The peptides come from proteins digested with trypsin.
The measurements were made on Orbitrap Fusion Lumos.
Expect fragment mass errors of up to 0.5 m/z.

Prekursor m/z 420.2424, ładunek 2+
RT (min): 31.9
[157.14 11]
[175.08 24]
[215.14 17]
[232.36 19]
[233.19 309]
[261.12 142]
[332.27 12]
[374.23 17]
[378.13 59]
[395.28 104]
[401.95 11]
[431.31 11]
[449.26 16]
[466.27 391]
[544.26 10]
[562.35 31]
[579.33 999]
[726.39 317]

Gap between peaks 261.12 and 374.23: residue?
The peaks are 113.11 apart, matching leucine or isoleucine (L/I) with residue mass 113.08.

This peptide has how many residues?
7 residues.

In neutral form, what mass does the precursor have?
Mass (neutral) 838.470 Da, computed as (m/z − 1.00728) × 2.

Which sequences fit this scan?
1. LFLAYGR (prob. 0.99)

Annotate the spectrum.
579.33: y5+
466.27: y4+
726.39: y6+
233.19: a2+
261.12: b2+
395.28: y3+
378.13: y3-NH3+
562.35: y5-NH3+
175.08: y1+
374.23: b3+
157.14: y1-H2O+

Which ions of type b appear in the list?
b2 and b3.

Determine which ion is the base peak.
m/z 579.33 corresponds to y5+, i.e. the last 5 residues (LAYGR), charge 1+.

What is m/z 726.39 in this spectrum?
Peak m/z 726.39 -> y6+: the last 6 residues (FLAYGR), charge 1+.

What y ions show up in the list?
y1, y3, y4, y5 and y6.